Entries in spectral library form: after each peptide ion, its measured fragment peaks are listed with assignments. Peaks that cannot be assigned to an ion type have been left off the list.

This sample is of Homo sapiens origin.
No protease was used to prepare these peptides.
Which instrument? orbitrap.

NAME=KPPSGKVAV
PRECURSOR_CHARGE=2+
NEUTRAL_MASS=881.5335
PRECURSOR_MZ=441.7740
118.086: 11.5 = y1
189.123: 13.6 = y2
208.144: 10.6 = b2-18
226.155: 14.6 = b2
370.208: 33.0 = int. PSGK
467.261: 24.8 = b5
469.277: 30.8 = int. PSGKV
540.313: 23.5 = int. PSGKVA
657.393: 87.2 = y7
754.445: 100.0 = y8
How sure: 0.99

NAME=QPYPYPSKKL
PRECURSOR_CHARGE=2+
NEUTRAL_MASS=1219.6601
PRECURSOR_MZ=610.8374
136.076: 100.0 = Imm-Y
185.092: 9.5 = int. PS
208.108: 42.6 = b2-18
209.092: 24.9 = b2-17
216.134: 22.1 = int. SK
233.129: 63.0 = int. PY-28
243.171: 7.8 = y2-17
257.198: 9.9 = int. KK
260.197: 26.0 = y2
261.124: 27.9 = int. PY
313.187: 54.5 = int. PSK
371.171: 14.6 = b3-18
372.156: 10.6 = b3-17
388.292: 10.6 = y3
441.282: 27.0 = int. PSKK
476.250: 8.3 = int. YPSK
572.377: 66.4 = y5
573.303: 7.9 = int. PYPSK
631.287: 21.6 = b5-18
701.400: 9.0 = int. PYPSKK
735.439: 16.2 = y6
815.373: 9.6 = b7-18
832.493: 33.4 = y7
943.467: 49.3 = b8-18
995.556: 16.3 = y8
How sure: 0.99

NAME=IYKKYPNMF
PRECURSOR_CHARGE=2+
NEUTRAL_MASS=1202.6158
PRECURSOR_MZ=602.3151
120.081: 19.6 = Imm-F
136.076: 100.0 = Imm-Y
166.086: 13.5 = y1
249.160: 46.9 = a2
277.155: 11.2 = b2
297.127: 4.9 = y2
343.143: 9.9 = int. PNM
420.261: 7.6 = int. YKK
491.195: 5.2 = y4-17
508.221: 13.6 = y4
583.323: 9.2 = int. YKKY
671.285: 6.4 = y5
696.409: 7.0 = b5
927.467: 4.8 = y7
How sure: 0.99